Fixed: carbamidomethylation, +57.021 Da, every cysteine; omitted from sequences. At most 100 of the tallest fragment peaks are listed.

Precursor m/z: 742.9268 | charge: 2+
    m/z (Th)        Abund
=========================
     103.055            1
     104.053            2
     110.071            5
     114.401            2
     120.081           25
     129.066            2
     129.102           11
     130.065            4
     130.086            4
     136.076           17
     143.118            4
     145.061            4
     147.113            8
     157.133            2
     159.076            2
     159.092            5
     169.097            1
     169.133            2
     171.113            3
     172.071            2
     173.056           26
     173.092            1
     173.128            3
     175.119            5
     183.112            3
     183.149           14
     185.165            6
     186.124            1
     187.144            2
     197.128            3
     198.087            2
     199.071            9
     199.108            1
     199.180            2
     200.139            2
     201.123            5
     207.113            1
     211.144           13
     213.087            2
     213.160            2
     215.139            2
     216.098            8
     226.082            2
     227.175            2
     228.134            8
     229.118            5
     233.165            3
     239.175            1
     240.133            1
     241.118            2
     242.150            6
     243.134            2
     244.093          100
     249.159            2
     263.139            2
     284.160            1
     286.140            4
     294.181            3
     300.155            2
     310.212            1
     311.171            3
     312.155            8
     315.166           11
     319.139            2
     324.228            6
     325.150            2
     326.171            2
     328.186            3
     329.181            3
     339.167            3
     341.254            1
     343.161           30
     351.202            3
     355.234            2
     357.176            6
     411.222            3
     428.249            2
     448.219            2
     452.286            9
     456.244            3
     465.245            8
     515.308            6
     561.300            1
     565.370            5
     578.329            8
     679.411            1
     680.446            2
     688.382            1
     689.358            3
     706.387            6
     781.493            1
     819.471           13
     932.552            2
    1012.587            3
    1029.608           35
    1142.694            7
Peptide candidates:
* DGAVLPILQINGFK - 0.99
Chemical formula: C69H113N17O19
Monoisotopic mass: 1483.8399 Da
Precursor error: -0.6 ppm
Cleavages seen: 12 of 13
Observed mass: 1483.839 Da
Peaks accounted for: 120.081 = imm F; 129.066 = internal GA; 129.102 = y1-H2O; 130.086 = y1-NH3; 143.118 = internal AV-CO; 145.061 = a2; 147.113 = y1; 171.113 = internal AV; 172.071 = internal NG; 173.056 = b2; 183.149 = internal LP-CO; 185.165 = internal VL-CO; 199.180 = internal IL-CO; 200.139 = internal IN-CO; 211.144 = internal LP; 213.160 = internal VL; 216.098 = a3; 226.082 = b3-H2O; 227.175 = internal IL; 228.134 = internal IN; 242.150 = internal LQ; 244.093 = b3; 294.181 = y2; 310.212 = internal VLP; 315.166 = a4; 319.139 = internal NGF; 324.228 = internal LPI; 325.150 = b4-H2O; 343.161 = b4; 351.202 = y3; 355.234 = internal ILQ; 428.249 = a5; 448.219 = y4-NH3; 452.286 = internal PILQ; 456.244 = b5; 465.245 = y4; 515.308 = y9^2; 561.300 = y5-NH3; 565.370 = internal PILQI; 578.329 = y5; 679.411 = internal PILQIN; 689.358 = y6-NH3; 706.387 = y6; 819.471 = y7; 932.552 = y8; 1012.587 = y9-NH3; 1029.608 = y9; 1142.694 = y10

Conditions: The protein sample was treated with trypsin for digestion. Instrument = Q Exactive; fragmentation = HCD.